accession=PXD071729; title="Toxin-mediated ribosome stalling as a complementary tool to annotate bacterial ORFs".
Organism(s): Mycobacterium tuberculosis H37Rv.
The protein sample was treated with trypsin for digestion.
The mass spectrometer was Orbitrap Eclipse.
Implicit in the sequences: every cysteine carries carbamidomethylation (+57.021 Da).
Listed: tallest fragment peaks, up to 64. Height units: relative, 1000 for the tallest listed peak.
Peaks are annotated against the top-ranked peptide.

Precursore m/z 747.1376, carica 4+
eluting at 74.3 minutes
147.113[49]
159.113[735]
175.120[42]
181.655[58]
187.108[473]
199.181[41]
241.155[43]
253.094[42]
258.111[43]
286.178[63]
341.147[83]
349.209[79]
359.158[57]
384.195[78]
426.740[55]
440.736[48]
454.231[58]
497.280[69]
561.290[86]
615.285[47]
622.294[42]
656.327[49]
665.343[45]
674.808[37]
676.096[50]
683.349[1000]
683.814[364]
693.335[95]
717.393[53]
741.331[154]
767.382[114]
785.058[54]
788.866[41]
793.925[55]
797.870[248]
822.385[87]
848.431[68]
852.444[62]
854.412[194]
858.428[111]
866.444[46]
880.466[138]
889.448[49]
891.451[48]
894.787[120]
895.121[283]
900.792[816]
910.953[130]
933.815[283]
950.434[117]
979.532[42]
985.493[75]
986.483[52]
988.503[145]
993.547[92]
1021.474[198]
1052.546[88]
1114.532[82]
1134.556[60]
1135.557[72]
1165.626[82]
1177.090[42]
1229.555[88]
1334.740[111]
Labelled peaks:
y1 147.113
a2 159.113
b2 187.108
internal DH 253.094
b3 286.178
y3 349.209
y5 561.290
y10^2 615.285
y11-H2O^2 674.808
y11^2 683.814
y6 717.393
y12^2 741.331
y13-H2O^2 788.866
y13^2 797.870
y7 848.431
y14^2 854.412
y23^3 900.792
y15^2 910.953
y24^3 933.815
y8 985.493
b10 1052.546
y9 1114.532
b11 1165.626
y10 1229.555
Match: SVVPVRDQNGLLILDHDEHMRPDTTK [99%]
Chemical formula: C127H209N39O42S
Calculated mass: 2984.5138 Da
Explained intensity: 52%
Backbone bonds with an ion: 16 of 25
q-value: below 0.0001
From protein: Putative acyltransferase Rv0859 (fadA, O53871)
Position in protein: 190-215
Observed mass: 2984.521 Da